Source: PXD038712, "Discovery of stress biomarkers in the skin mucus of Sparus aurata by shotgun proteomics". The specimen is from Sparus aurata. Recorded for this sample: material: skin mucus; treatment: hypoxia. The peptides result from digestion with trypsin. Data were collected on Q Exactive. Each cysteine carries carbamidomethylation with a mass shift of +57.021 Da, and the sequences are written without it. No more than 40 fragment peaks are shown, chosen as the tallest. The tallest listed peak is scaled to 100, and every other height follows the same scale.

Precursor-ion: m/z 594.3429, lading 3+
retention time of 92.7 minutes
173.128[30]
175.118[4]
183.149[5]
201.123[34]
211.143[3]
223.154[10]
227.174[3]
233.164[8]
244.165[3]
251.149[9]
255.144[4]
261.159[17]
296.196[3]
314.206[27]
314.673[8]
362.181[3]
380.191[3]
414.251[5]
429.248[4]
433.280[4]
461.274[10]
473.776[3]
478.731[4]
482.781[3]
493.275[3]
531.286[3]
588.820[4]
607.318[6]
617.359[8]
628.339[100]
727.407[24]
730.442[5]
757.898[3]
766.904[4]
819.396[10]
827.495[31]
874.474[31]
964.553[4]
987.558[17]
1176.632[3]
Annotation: y1 = 175.118 | y5 = 617.359 | y6 = 730.442 | y7 = 827.495 | y7++ = 414.251 | y8 = 964.553 | y8++ = 482.781 | b2 = 251.149 | b3 = 380.191 | b4 = 493.275 | b5 = 607.318 | y8-H2O++ = 473.776 | b3-H2O = 362.181 | a2 = 223.154
Possible peptides:
- HLEINPLHPIVETLR (firm)
Precursor mass error: +4.1 ppm; Protein: Heat shock protein 90, alpha (cytosolic), class A member 1, tandem duplicate 2 (HSP90AA1, A0A671YNF6); Precursor neutral mass: 1780.007 Da